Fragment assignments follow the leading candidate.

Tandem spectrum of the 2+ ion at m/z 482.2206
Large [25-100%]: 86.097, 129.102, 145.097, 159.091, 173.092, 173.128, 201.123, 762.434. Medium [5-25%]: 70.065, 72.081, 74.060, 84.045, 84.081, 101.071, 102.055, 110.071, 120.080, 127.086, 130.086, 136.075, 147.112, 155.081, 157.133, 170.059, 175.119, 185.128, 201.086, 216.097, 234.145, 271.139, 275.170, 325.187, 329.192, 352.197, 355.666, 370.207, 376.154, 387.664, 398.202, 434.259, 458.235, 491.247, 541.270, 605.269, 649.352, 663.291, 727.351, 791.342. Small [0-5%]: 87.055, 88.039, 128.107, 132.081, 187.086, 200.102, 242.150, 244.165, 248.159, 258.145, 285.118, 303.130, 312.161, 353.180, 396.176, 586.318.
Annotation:
* 175.12 = y1 +R
* 329.19 = y3 +PG
* 458.24 = y4 +E
* 605.27 = y5 +M[Oxidation]
* 791.34 = y6 +W
* 396.18 = y6²⁺
* 173.09 = b2 +TA
* 312.16 = y3-NH3
* 541.27 = y5-CH4SO
* 727.35 = y6-CH4SO
* 387.66 = y6-NH3²⁺
* 155.08 = b2-H2O
* 74.06 = a1
* 145.10 = a2
* 70.07 = immonium P
* 84.05 = immonium E-H2O
* 102.06 = immonium E
* 159.09 = immonium W
Peptide call: TAWM[Oxidation]EPGR
How sure: secure
Modified residues: oxidation on M4
Calculated monoisotopic mass: 962.4280 Da
Explained intensity: 33%
Bond coverage: 5 of 7
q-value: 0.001
Observed mass: 962.427 Da

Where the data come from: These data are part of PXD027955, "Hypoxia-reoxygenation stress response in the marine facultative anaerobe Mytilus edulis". The sample is from Mytilus edulis. The sample: material: digestive gland mitochondria; extract: phosphoprotein enrichment; treatment: normoxic control. Digestion: trypsin. Acquisition instrument: Q Exactive.